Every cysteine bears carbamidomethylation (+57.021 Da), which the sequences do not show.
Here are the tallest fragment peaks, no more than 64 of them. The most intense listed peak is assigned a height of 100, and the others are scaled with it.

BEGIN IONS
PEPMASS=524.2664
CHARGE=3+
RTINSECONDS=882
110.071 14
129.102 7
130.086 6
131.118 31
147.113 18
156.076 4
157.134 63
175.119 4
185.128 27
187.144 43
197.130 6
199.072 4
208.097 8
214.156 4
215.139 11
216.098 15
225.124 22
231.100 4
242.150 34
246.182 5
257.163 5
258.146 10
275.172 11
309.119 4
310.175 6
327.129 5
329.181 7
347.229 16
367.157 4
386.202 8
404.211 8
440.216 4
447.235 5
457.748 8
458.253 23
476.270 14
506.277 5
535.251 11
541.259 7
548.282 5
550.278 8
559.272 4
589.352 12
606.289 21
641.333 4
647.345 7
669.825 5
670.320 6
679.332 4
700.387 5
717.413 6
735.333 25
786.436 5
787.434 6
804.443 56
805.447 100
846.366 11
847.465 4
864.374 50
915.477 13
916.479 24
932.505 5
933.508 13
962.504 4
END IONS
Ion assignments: 147.113 -> y1 +K | 310.175 -> y2 +Y | 447.235 -> y3 +H | 548.282 -> y4 +T | 647.345 -> y5 +V | 847.465 -> y7 +SI | 962.504 -> y8 +D | 550.278 -> y9(2+) +H | 215.139 -> b2 +TL | 129.102 -> y1-H2O | 130.086 -> y1-NH3 | 669.825 -> y11-H2O(2+) | 670.320 -> y11-NH3(2+) | 197.130 -> b2-H2O | 187.144 -> a2 | 110.071 -> immonium H
Hits:
#1 TLEQHDSIVTHYK (confidence 0.99)
Modifications: none | Error: -0.9 ppm | Explained intensity: 17% | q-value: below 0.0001 | From protein: General vesicular transport factor p115 (USO1, P41541) | Location: 644-656 | Organism: Bos taurus
Looks chimeric with: ALEEAMEQK, charge 2, m/z 524.75; its peaks: 185.128 -> b2 | 275.172 -> y2 | 404.211 -> y3 | 535.251 -> y4 | 606.289 -> y5 | 735.333 -> y6 | 864.374 -> y7

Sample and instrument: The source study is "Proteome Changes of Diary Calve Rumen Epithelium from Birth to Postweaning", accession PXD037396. Sample species: Bos taurus. Recorded for this sample: strain: Holstein; material: rumen epithelium. The enzyme used for digestion was trypsin. MS instrument: Q Exactive HF | fragmentation: HCD.